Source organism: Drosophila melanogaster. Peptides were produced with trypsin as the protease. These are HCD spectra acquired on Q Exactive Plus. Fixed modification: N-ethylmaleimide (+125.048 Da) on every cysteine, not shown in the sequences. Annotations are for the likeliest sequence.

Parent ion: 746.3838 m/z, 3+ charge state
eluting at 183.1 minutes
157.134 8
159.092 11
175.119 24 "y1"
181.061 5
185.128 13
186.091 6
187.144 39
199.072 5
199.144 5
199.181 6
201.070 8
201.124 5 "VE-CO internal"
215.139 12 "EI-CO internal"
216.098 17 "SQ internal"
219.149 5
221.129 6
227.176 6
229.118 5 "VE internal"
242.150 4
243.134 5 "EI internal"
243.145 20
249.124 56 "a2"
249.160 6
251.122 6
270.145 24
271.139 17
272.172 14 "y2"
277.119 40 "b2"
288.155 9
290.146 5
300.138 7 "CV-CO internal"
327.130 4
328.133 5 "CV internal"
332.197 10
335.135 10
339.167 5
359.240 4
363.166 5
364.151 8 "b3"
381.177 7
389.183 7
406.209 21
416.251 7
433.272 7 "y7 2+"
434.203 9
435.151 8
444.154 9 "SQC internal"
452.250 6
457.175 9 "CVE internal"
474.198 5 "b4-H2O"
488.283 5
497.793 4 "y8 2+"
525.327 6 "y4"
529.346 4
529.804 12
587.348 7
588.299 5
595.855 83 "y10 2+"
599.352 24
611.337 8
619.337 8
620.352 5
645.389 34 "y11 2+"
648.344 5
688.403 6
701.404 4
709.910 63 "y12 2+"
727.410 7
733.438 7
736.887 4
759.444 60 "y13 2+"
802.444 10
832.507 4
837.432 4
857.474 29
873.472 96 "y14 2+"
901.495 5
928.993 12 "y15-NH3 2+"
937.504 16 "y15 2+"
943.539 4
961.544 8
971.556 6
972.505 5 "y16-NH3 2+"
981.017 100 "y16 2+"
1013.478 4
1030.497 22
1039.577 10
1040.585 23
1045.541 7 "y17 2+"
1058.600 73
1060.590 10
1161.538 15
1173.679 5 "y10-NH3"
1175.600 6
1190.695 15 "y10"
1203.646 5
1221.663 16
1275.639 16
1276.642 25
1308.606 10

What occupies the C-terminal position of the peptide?
Arginine, symbol R.

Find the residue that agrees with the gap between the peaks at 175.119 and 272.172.
The step is 97.053; proline (P) has residue mass 97.053 and matches it.

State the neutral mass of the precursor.
Neutral mass = 3 × (m/z − 1.00728) = 2236.130 Da.

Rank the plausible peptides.
  FESQCVEVPVEINLPRPR (confidence 99%)

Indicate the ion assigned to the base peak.
m/z 981.017 is assigned as y16 2+, that is, the last 16 residues (SQCVEVPVEINLPRPR), charge 2+.

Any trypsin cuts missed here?
None.